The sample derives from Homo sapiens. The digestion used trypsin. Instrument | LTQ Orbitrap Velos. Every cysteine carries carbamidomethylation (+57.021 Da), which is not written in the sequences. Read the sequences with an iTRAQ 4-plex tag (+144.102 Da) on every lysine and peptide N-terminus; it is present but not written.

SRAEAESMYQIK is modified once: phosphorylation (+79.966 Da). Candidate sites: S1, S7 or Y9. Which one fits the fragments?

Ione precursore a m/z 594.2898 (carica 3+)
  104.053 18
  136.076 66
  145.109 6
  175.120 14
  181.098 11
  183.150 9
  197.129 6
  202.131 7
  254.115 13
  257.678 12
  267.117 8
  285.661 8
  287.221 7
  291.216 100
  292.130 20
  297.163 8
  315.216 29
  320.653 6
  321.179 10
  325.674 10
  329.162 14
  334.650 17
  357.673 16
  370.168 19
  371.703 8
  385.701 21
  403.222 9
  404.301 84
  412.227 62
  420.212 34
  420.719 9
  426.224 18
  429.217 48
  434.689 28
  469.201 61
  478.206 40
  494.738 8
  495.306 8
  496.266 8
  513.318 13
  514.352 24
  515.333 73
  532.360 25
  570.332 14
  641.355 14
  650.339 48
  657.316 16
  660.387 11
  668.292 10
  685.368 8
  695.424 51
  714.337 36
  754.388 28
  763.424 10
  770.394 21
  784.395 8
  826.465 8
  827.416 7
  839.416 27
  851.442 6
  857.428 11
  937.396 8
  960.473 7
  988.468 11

The peptide is S[Phospho]RAEAESMYQIK, with the modification on S1. It is S1, and not S7, that fits b4++ at 334.650, b5++ at 370.168 and b6++ at 434.689. Judged by b6++ at 434.689, b7++ at 478.206 and y4 at 695.424, the fit is to S1 and not to Y9.

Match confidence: very strong, 99%
Fragment matches:
m/z 104.053: Imm-M
m/z 136.076: Imm-Y
m/z 145.109: whole tag
m/z 285.661: b4-H3PO4++
m/z 291.216: y1
m/z 292.130: int YQ
m/z 321.179: b5-H3PO4++
m/z 334.650: b4++
m/z 370.168: b5++
m/z 385.701: b6-H3PO4++
m/z 404.301: y2
m/z 429.217: b7-H3PO4++
m/z 434.689: b6++
m/z 469.201: b7-H2O++
m/z 478.206: b7++
m/z 494.738: b8-H3PO4++
m/z 514.352: y3-H2O
m/z 515.333: y3-NH3
m/z 532.360: y3
m/z 641.355: b5-H3PO4
m/z 668.292: b4
m/z 695.424: y4
m/z 770.394: b6-H3PO4
m/z 826.465: y5
m/z 857.428: b7-H3PO4
m/z 937.396: b7-H2O
m/z 988.468: b8-H3PO4